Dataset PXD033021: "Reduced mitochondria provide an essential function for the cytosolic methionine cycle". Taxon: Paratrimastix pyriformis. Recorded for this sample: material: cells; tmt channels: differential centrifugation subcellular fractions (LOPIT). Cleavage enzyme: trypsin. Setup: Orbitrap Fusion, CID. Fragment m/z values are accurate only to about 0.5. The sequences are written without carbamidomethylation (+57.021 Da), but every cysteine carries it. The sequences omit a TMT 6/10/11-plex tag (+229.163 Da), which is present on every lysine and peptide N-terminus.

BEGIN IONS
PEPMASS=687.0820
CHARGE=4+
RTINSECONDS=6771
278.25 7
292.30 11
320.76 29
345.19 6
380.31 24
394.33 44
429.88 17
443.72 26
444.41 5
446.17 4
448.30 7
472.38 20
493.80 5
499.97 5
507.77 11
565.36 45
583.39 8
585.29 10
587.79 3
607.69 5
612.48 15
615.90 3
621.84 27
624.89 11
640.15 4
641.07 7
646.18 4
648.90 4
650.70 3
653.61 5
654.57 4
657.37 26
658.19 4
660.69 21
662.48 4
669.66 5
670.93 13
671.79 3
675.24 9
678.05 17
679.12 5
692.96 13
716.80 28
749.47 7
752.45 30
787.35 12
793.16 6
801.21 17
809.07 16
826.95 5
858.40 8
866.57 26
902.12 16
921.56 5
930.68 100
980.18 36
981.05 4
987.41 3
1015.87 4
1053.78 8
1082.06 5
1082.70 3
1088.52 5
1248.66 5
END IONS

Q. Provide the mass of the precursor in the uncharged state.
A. That works out to 2744.299 Da: (m/z − 1.00728) × 4.

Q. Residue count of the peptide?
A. 23 amino acid residues.

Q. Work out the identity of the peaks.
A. {"930.68": "y17 2+", "565.36": "b9 2+ or b3-H2O", "394.33": "b5 2+ or y6 2+", "980.18": "y18 2+ or b17 2+", "752.45": "y13 2+", "320.76": "b4 2+", "716.80": "y12 2+", "621.84": "b10 2+", "443.72": "b6 2+", "657.37": "b11 2+", "866.57": "y15 2+", "472.38": "b7 2+ or y12-H2O 3+", "429.88": "y7 2+", "801.21": "y22 3+", "902.12": "y16 2+", "809.07": "y14 2+", "692.96": "b12 2+", "787.35": "y6 or b5", "507.77": "b8 2+", "624.89": "y10 2+", "292.30": "b3 2+", "585.29": "y4", "1053.78": "y19 2+", "583.39": "b3", "858.40": "y7", "749.47": "b13 2+", "448.30": "y3", "345.19": "b1", "1248.66": "y10", "1082.06": "y20 2+", "1088.52": "y9", "640.15": "b4", "446.17": "b2", "987.41": "y8"}

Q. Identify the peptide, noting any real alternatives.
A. DTHGFVGADLAALCTEAAMHCIR
Certainty: 99%
Other contenders: none found

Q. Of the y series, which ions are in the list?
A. y3, y4, y7, y8, y9, y10, y12, y13, y14, y15, y16, y17, y19, y20 and y22.

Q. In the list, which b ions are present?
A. b1, b2, b3, b4, b6, b8, b10, b11, b12 and b13.

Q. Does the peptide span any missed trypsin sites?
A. No.

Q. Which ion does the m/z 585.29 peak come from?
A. Ion: y4. m/z: 585.29. Corresponds to the last 4 residues (HCIR), charge 1+.